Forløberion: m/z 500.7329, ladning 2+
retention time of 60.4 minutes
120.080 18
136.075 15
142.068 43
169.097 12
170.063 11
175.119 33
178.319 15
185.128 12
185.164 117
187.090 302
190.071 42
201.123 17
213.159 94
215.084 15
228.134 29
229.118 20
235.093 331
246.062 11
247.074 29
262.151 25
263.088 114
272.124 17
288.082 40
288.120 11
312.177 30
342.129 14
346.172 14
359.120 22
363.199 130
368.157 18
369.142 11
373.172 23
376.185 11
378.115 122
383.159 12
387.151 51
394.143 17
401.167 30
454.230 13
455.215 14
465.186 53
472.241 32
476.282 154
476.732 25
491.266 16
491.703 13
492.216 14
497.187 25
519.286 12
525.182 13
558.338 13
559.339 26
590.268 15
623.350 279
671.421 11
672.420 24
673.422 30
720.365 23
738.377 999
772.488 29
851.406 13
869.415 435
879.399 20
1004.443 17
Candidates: {"MMDFLTSR": "almost certain"}
Modified residues: none
Calculated mass: 999.4518 Da
Bond coverage: 7 of 7
Neutral mass: 999.451 Da
Labelled peaks:
m/z 120.080: Imm-F
m/z 175.119: y1+
m/z 235.093: a2+
m/z 247.074: internal-MD
m/z 262.151: y2+
m/z 263.088: b2+
m/z 312.177: y5++
m/z 346.172: y3-NH3+
m/z 363.199: y3+
m/z 376.185: internal-DFL
m/z 378.115: b3+
m/z 394.143: internal-MDF
m/z 476.282: y4+
m/z 492.216: precursor-NH3++
m/z 497.187: a4+
m/z 525.182: b4+
m/z 623.350: y5+
m/z 720.365: y6-H2O+
m/z 738.377: y6+
m/z 851.406: y7-H2O+
m/z 869.415: y7+

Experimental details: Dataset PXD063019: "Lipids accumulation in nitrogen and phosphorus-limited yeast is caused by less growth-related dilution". The study's record names Yarrowia lipolytica and Rhodotorula toruloides. Enzyme: trypsin. Ion dissociation was performed by HCD.